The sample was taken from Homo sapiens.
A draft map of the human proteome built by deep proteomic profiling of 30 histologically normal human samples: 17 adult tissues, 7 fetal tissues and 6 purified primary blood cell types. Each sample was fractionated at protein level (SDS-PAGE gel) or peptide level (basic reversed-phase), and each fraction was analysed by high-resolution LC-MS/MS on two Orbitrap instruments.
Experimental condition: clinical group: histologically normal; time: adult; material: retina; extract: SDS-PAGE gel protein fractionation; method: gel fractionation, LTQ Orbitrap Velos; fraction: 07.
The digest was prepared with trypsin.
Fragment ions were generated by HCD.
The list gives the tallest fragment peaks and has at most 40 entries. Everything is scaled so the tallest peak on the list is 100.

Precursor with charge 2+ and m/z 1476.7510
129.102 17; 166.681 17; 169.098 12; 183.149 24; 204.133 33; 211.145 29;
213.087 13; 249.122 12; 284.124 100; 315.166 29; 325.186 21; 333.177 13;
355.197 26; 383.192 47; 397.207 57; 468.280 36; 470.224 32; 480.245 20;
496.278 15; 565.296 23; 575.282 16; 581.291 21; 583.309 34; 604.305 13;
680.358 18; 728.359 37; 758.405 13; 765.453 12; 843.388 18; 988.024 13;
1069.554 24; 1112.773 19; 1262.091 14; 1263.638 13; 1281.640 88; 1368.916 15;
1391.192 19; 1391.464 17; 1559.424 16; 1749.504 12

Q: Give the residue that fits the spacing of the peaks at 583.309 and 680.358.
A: Gap: 97.049 | Match: proline (P) | Residue mass: 97.053

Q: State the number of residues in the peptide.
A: 26 residues.

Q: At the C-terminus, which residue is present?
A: Lysine, i.e. K.

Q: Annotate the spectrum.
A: 204.133 [y2] | 333.177 [y3] | 480.245 [y4] | 581.291 [y5] | 728.359 [y6] | 843.388 [y7] | 1069.554 [y9] | 1281.640 [y11] | 211.145 [b2] | 397.207 [b4] | 496.278 [b5] | 583.309 [b6] | 680.358 [b7] | 129.102 [y1-H2O] | 315.166 [y3-H2O] | 1263.638 [y11-H2O] | 565.296 [b6-H2O] | 183.149 [a2] | 468.280 [a5] | 169.098 [int(PA)] | 213.087 [int(PD)] | 249.122 [int(FT)] | 284.124 [int(PAD)] | 325.186 [int(PIN)] | 383.192 [int(PADV)] | 470.224 [int(PADVS)] | 575.282 [int(PINYS)]

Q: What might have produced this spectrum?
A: LPADVSPINYSLC[+57.0215]LKPDLLDFTFEGK (0.99)

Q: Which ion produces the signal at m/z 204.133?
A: Peak at m/z 204.133, assigned y2: the last 2 residues (GK), charge 1+.

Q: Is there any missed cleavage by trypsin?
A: Missed sites: 0.

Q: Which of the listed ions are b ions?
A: b2, b4, b5, b6 and b7.